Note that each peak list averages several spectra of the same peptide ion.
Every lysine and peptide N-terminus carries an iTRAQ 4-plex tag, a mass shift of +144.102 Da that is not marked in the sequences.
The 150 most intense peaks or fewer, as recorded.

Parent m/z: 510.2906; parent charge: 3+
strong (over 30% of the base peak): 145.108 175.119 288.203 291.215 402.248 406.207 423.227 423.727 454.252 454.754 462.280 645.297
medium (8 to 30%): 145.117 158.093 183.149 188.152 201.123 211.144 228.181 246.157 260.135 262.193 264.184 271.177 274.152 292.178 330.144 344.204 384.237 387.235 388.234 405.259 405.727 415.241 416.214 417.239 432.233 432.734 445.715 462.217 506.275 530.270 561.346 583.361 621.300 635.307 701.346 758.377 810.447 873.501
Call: AQADDLPLVGNK, 0.99
Modified residues: only the fixed ones
Calculated monoisotopic mass: 1527.8500 Da
Explained intensity: 31%
Order taken from the database: A1-Q2, P7-L8
Fragment ions: b_5 = 645.297, y_1 = 291.215, intact tag = 145.108, y_3 = 462.280, b_6 = 758.377, y_4 = 561.346, b_4 = 530.270, a_1 = 188.152, b_2 = 344.204, y_2 = 405.259, b_3 = 415.241

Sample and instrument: The material is from Arabidopsis thaliana. Fragmentation: HCD.